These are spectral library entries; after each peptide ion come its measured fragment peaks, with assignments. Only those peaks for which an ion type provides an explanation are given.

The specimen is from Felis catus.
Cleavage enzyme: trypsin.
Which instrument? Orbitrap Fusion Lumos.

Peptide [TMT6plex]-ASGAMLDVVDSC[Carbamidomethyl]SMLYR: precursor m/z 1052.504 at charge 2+
175.118 23 y1
230.169 57 cleaved tag
273.211 9 a1
301.206 25 b1
321.155 14 y2-NH3
388.238 15 b2
434.239 9 y3-NH3
488.303 10 a4
516.297 38 b4
647.337 38 b5
760.422 10 b6
875.446 91 b7
916.399 100 y7
974.517 33 b8
1073.583 16 b9
1130.495 17 y9
1188.609 30 b10
1229.558 50 y10
1344.594 19 y11
1457.663 16 y12
Certainty: confident

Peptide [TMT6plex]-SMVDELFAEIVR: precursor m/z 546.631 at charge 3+
102.055 11 imm. E
120.080 82 imm. F
175.118 19 y1
230.169 100 cleaved tag
317.200 7 b1
387.270 13 y3
448.242 16 b2
516.311 24 y4
587.350 48 y5
662.337 47 b4
734.417 63 y6
763.382 15 a5
791.378 75 b5
904.462 27 b6
Certainty: confident

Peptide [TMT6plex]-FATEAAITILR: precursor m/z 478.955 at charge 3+
102.055 14 imm. E
120.080 12 imm. F
175.118 23 y1
230.170 30 cleaved tag
271.176 13 y2-NH3
288.202 11 y2
377.238 13 b1
401.286 23 y3
448.274 14 b2
502.333 86 y4
531.309 19 b3-H2O
549.321 20 b3
615.417 47 y5
650.368 10 a4
660.354 9 b4-H2O
678.364 100 b4
686.455 26 y6
721.403 8 a5
749.400 60 b5
757.490 12 y7
792.440 8 a6
820.436 39 b6
Certainty: confident

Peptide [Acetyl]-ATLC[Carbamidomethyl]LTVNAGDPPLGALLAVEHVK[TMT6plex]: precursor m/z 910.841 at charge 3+
215.101 19 b2
230.169 62 cleaved tag
268.165 13 internal PLG
300.191 15 a3
308.196 13 internal PPL
310.175 26 b3-H2O
328.186 51 b3
357.158 37 internal TLC[Carbamidomethyl]-H2O
375.169 13 internal TLC[Carbamidomethyl]
376.275 100 y1
436.254 24 internal PPLGA
475.344 19 y2
488.216 19 b4
549.337 16 internal PPLGAL
612.402 30 y3
684.336 16 b6-H2O
738.464 16 y12^2
741.444 35 y4
786.985 85 y13^2
840.513 25 y5
1024.626 22 y7
1137.718 16 y8
1265.775 27 y10
Certainty: confident

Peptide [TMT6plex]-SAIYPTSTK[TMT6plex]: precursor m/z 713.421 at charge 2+
230.170 53 cleaved tag
289.208 7 a1
317.203 18 b1
360.245 11 a2
376.276 18 y1
381.732 4 y5^2
388.240 59 b2
473.329 22 a3
477.325 9 y2
501.324 72 b3
564.356 15 y3
636.391 15 a4
647.393 3 y4-H2O
664.387 56 b4
665.399 13 y4
704.416 15 prec-H2O^2
744.445 6 y5-H2O
762.456 100 y5
862.488 4 b6
925.520 47 y6
949.516 5 b7
1038.600 11 y7
1109.641 11 y8
Certainty: confident